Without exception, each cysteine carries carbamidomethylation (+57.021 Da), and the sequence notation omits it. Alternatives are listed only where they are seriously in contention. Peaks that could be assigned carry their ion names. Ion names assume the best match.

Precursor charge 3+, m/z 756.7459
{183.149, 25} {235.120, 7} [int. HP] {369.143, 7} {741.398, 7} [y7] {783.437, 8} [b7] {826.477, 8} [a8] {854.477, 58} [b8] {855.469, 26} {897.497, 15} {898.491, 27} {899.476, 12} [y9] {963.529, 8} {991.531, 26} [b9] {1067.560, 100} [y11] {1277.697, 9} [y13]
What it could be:
- VLRDDLAAHPLPAGTTGIGHTR	90%
Modifications: none; Formula: C98H162N32O30; Theoretical neutral mass: 2267.2135 Da; Mass error: +1.1 ppm; Explained intensity: 68%; Backbone bonds with an ion: 6 of 21; Order taken from the database: V1-A7, P10-L11, P12-A13, G14-T15, T16-R22

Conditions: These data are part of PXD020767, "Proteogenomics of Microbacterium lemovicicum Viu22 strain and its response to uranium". Sample source (organism): Microbacterium sp. LEw-1055. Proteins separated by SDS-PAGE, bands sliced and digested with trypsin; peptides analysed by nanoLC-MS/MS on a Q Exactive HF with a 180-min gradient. The sample was digested using trypsin. Instrument used: Q Exactive HF.